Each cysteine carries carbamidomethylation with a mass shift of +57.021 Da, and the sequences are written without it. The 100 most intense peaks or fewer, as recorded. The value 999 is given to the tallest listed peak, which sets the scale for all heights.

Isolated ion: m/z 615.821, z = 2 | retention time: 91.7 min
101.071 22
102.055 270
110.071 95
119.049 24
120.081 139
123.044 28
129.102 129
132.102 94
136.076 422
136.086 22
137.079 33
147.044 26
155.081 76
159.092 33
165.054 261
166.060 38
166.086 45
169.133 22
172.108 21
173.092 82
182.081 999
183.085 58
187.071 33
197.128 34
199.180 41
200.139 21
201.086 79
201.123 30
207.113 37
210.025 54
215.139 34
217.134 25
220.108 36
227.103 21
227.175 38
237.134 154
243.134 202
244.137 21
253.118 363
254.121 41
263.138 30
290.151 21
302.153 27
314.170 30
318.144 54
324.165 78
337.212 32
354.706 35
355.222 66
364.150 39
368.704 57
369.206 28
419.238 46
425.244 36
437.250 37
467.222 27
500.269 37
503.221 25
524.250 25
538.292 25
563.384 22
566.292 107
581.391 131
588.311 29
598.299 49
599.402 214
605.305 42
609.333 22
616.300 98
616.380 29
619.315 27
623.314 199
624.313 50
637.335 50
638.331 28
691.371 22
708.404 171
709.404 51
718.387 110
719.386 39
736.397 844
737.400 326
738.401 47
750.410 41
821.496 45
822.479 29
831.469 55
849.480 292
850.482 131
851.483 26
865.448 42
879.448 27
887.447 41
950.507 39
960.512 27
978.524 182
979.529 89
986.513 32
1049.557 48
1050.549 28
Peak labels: [(102.055, "immonium E"), (110.071, "immonium H"), (136.076, "immonium Y"), (137.079, "immonium Y M+1"), (173.092, "int. EA-CO"), (182.081, "y1+"), (183.085, "y1+ M+1"), (187.071, "int. EG"), (199.180, "int. LI-CO"), (201.086, "int. EA"), (201.123, "int. SL"), (215.139, "int. LE-CO"), (227.175, "int. LI"), (237.134, "b2+"), (243.134, "int. LE"), (244.137, "int. LE M+1"), (253.118, "y2+"), (254.121, "y2+ M+1"), (314.170, "int. IEA"), (324.165, "b3+"), (364.150, "y3-H2O+"), (368.704, "b7++"), (369.206, "b7++ M+1"), (419.238, "b4-H2O+"), (425.244, "b8++"), (437.250, "b4+"), (467.222, "int. HSLE"), (566.292, "b5+"), (605.305, "b6-H2O+"), (623.314, "b6+"), (624.313, "b6+ M+1"), (708.404, "a7+"), (709.404, "a7+ M+1"), (718.387, "b7-H2O+"), (719.386, "b7-H2O+ M+1"), (736.397, "b7+"), (737.400, "b7+ M+1"), (738.401, "b7+ M+2"), (831.469, "b8-H2O+"), (849.480, "b8+"), (850.482, "b8+ M+1"), (851.483, "b8+ M+2"), (960.512, "b9-H2O+"), (978.524, "b9+"), (979.529, "b9+ M+1"), (1049.557, "b10+")]
Call: VHSLEGLIEAY
Probability correct: 99%
Alternative assignments: n/a
Modified residues: none
Chemical formula: C56H87N13O18
Monoisotopic mass: 1229.6292 Da
Share of listed intensity explained: 70%
Bond coverage: 9 of 10
Protein match: Vesicular inhibitory amino acid transporter (SLC32A1, Q9H598)
Residues: 509-519
Stretches of unproven order: V1-H2

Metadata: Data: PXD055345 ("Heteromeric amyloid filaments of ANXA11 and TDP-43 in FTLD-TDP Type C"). The sample under study is from Homo sapiens. Sample details: material: prefrontal cortex, sarkosyl-insoluble filament extract; clinical group: FTLD-TDP type C; extract: sarkosyl-insoluble, chymotrypsin digest; fraction: 2. enzyme=chymotrypsin. The measurements used Q Exactive Plus as the mass spectrometer and HCD for fragmentation.